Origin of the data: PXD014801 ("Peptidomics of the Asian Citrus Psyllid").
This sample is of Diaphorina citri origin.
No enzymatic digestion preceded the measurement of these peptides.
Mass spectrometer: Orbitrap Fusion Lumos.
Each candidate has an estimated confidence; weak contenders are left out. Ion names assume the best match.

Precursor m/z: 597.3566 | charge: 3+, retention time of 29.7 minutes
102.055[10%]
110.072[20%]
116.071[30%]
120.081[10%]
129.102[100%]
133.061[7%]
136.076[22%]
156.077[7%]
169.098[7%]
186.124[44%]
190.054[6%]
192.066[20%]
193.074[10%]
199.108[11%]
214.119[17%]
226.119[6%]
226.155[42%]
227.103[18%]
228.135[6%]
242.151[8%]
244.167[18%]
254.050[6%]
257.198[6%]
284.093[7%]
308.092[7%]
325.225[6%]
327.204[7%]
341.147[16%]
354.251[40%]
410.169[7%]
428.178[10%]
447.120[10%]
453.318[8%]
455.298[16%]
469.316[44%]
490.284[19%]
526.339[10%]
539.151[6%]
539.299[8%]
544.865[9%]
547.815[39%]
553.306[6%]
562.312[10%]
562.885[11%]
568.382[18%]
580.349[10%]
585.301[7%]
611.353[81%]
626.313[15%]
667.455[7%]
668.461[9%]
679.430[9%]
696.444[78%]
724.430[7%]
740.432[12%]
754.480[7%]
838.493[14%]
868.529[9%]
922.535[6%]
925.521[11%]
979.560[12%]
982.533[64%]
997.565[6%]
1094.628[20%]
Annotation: 116.07 y1; 244.17 y2; 469.32 y4; 568.38 y5; 667.46 y6; 754.48 y7; 868.53 y8; 997.57 y9; 1094.63 y10; 547.82 y10²⁺; 455.30 b4; 526.34 b5; 696.44 b7; 922.54 b9; 562.31 b11²⁺; 226.16 y2-H2O; 354.25 y3-H2O; 979.56 y9-H2O; 490.28 y9-H2O²⁺; 539.30 y10-NH3²⁺; 226.12 b2-NH3; 580.35 b6-NH3; 553.31 b11-H2O²⁺; 242.15 int VAA; 325.23 int VPK; 327.20 int NLV; 341.15 int PEN; 428.18 int PENS; 453.32 int VPKK; 626.31 int PENSVV; 102.06 imm(E)
Peptide: KNLVAAVPENSVVPKKP [confident, 99%]
Theoretical neutral mass: 1789.0462 Da
Share of listed intensity explained: 48%
Bond coverage: 11 of 16
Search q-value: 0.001
From protein: Uncharacterized protein LOC103515738 isoform X1 (LOC103515738, A0A1S3DC18)
Measured neutral mass: 1789.048 Da
Residues whose order the peaks leave open: K1-V4, A6-V7, P14-K15